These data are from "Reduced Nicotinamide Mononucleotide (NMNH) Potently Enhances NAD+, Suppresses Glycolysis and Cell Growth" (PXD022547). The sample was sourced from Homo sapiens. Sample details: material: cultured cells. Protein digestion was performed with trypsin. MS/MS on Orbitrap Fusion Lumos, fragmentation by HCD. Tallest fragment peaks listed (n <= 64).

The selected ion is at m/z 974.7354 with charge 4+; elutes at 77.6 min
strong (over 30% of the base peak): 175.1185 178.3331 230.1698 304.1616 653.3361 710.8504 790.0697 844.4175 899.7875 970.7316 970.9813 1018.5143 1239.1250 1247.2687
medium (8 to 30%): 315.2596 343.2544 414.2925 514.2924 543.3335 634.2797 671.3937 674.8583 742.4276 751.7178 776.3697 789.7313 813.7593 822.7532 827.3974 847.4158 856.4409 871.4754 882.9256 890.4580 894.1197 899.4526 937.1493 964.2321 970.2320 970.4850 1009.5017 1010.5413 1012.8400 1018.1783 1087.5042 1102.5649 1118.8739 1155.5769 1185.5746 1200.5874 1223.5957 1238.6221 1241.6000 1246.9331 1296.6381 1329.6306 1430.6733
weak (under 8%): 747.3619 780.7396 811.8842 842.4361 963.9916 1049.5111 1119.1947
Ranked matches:
1) (+229.16)-LAEQAERYDDMAAAMK(+229.16)NVTELNEPLSNEER (prob. 99%)
PTMs: a TMT 6/10/11-plex tag on the N-terminus and a TMT 6/10/11-plex tag on K16 | Calculated mass: 3894.9134 Da | Error: -0.2 ppm | Intensity explained: 76% | Bonds covered: 24 of 29 | Measured neutral mass: 3894.912 Da | Order not shown by the fragments: Y8-D9, M15-K16, N22-E23, S26-E28
Peak identities: b10++ 710.85 | y7 844.42 | precursor-NH3++++ isotope 970.73 | tag ion 230.17 | precursor-NH3++++ 2nd isotope 970.98 | b9++ 653.34 | b20+++ isotope 899.79 | y20++ isotope 1239.13 | y1 175.12 | b17+++ isotope 790.07 | y2 304.16 | y9 1087.50 | precursor-NH3++++ 970.49 | y10 1200.59 | y12 1430.67 | b20+++ 899.45 | y20++ 1238.62 | b17+++ 789.73 | b3 543.33 | b1 343.25 | b13++ 847.42 | b6 871.48 | b14++ 882.93 | y5 634.28 | b7-NH3 1010.54 | b7++ 514.29 | b5 742.43 | b4 671.39 | y11 1329.63 | b23+++ 1018.18 | b18+++ 822.75 | b2 414.29 | a1 315.26 | b16+++ 751.72 | b11++ 776.37 | b21+++ 937.15 | y7-NH3 827.40 | precursor-H2O++++ 970.23 | b19+++ 856.44 | y6 747.36 | b12++ 811.88